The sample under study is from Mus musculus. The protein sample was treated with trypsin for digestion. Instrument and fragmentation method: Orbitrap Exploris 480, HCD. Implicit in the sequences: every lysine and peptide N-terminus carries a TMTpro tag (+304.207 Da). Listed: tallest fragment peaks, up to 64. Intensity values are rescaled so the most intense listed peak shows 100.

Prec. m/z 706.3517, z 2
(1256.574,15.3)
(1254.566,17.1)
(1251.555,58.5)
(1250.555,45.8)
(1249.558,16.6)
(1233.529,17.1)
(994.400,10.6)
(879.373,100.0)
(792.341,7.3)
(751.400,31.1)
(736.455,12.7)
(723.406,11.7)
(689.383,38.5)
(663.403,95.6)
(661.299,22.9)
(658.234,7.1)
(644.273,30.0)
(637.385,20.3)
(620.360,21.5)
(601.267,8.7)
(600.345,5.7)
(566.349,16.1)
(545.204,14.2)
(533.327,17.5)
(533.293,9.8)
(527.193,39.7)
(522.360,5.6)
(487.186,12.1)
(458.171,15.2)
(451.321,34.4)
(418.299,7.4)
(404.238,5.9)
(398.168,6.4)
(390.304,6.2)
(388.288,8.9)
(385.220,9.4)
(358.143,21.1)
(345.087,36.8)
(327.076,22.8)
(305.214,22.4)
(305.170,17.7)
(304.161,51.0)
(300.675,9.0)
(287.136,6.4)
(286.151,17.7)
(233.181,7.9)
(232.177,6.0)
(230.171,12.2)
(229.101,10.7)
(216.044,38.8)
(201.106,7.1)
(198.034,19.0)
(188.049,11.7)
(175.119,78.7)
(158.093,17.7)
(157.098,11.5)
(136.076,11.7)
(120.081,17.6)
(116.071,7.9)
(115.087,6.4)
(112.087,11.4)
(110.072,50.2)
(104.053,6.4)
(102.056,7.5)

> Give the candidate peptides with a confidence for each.
1. LDSMPMEER, probability 0.99

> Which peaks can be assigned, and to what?
m/z 879.373: y(7)
m/z 175.119: y(1)
m/z 304.161: y(2)
m/z 751.400: b(4)
m/z 644.273: y(5)-NH3
m/z 661.299: y(5)
m/z 305.214: cleaved tag
m/z 620.360: b(3)
m/z 358.143: PME internal
m/z 286.151: y(2)-H2O
m/z 158.093: y(1)-NH3
m/z 533.327: b(2)
m/z 487.186: PMEE internal
m/z 723.406: a(4)
m/z 112.087: immonium R-NH3
m/z 994.400: y(8)
m/z 102.056: immonium E
m/z 418.299: b(1)
m/z 792.341: y(6)
m/z 104.053: immonium M
m/z 287.136: y(2)-NH3
m/z 390.304: a(1)

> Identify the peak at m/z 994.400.
m/z 994.400 is assigned as y(8), that is, the last 8 residues (DSMPMEER), charge 1+.

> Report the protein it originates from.
Protein SDA1 homolog (Sdad1, Q80UZ2), residues 530 to 538.

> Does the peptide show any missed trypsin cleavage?
No, none.

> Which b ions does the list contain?
b1, b2, b3 and b4.